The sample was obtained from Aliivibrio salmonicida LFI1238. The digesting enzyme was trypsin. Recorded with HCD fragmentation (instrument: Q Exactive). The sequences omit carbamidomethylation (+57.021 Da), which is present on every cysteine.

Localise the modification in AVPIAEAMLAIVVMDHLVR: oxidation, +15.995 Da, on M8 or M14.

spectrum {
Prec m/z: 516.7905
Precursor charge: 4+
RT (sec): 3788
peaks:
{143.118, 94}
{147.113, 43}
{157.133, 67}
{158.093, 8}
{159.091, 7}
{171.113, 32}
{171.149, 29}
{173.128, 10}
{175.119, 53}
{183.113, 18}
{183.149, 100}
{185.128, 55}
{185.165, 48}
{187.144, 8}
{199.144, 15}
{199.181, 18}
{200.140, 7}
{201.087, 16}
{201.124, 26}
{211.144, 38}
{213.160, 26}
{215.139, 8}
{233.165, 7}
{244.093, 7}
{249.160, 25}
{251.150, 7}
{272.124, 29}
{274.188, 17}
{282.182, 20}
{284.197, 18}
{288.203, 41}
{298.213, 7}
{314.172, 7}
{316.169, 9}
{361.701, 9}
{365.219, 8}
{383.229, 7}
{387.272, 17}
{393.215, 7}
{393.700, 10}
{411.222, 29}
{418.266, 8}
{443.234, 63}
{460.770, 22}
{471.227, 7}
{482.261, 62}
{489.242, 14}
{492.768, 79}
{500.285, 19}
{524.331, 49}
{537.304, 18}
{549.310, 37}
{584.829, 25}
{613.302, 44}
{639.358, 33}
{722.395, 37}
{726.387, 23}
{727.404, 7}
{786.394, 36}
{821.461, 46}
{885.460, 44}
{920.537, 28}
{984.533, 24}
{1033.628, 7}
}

On the basis of y7²⁺ at 443.234, y8²⁺ at 492.768 and y7 at 885.460, the site that fits is M14, not M8. So it is M14: AVPIAEAMLAIVVM[Oxidation]DHLVR.

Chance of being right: 99%
Fragment ions: 175.119: y1, 274.188: y2, 387.272: y3, 524.331: y4, 639.358: y5, 786.394: y6, 393.700: y6²⁺, 885.460: y7, 443.234: y7²⁺, 984.533: y8, 492.768: y8²⁺, 549.310: y9²⁺, 584.829: y10²⁺, 171.113: b2, 158.093: y1-NH3, 722.395: y6-CH4SO, 361.701: y6-CH4SO²⁺, 821.461: y7-CH4SO, 920.537: y8-CH4SO, 460.770: y8-CH4SO²⁺, 143.118: a2, 272.124: int(AEA), 282.182: int(PIA), 284.197: int(AIV), 298.213: int(LAI), 314.172: int(IAE), 316.169: int(AML), 411.222: int(PIAE), 482.261: int(PIAEA), 613.302: int(PIAEAM)